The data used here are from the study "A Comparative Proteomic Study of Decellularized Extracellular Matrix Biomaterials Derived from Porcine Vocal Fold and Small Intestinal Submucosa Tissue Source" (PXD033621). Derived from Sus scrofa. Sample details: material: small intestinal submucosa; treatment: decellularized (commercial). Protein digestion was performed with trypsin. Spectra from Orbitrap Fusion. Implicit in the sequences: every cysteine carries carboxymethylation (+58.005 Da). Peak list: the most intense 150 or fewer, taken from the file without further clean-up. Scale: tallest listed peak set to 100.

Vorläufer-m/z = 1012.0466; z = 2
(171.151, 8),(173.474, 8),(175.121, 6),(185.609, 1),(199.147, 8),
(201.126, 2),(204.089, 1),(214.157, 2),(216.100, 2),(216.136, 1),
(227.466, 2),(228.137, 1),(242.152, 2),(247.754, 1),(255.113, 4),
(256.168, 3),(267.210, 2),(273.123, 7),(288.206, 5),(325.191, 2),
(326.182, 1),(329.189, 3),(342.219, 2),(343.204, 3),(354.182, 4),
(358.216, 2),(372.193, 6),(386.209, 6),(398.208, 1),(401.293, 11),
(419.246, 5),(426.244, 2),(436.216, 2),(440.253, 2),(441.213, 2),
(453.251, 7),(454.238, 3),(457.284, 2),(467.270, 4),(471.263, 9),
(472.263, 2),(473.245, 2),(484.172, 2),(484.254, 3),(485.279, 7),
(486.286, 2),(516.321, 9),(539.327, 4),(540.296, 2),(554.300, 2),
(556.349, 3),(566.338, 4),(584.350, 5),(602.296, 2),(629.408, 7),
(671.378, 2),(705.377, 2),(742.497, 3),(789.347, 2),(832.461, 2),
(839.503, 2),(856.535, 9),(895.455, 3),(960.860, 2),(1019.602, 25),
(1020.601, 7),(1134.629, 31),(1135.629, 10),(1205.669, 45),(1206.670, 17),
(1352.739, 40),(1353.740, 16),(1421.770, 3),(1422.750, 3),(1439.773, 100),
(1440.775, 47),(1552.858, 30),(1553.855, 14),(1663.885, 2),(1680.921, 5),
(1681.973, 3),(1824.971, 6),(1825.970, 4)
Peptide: VVGSQISFADYNLLDLLR
Confidence: 99%
Mods: none; Monoisotopic mass: 2022.0786 Da; Precursor error: +0.0 ppm; Matched intensity: 86%; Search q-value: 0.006; Peptide ends: one end was not made by the enzyme
Fragment annotation: a2 at 171.151; y1 at 175.121; b2 at 199.147; int IS at 201.126; int QI-CO at 214.157; int SQ at 216.100; int NL at 228.137; int QI at 242.152; int GSQ-H2O at 255.113; b3 at 256.168; int GSQ at 273.123; y2 at 288.206; b4-H2O at 325.191; b4 at 343.204; int VGSQ at 372.193; int GSQI at 386.209; y3 at 401.293; b5-H2O at 453.251; b5-NH3 at 454.238; b5 at 471.263; b5 iso1 at 472.263; y4 at 516.321; a6 at 556.349; b6-H2O at 566.338; b6 at 584.350; y5 at 629.408; b7 at 671.378; y6 at 742.497; y7-NH3 at 839.503; y7 at 856.535; y8 at 1019.602; y8 iso1 at 1020.601; y9 at 1134.629; y9 iso1 at 1135.629; y10 at 1205.669; y10 iso1 at 1206.670; y11 at 1352.739; y11 iso1 at 1353.740; y12-H2O at 1421.770; y12-NH3 at 1422.750; y12 at 1439.773; y12 iso1 at 1440.775; y13 at 1552.858; y13 iso1 at 1553.855; y14-NH3 at 1663.885; y14 at 1680.921; y16 at 1824.971; y16 iso1 at 1825.970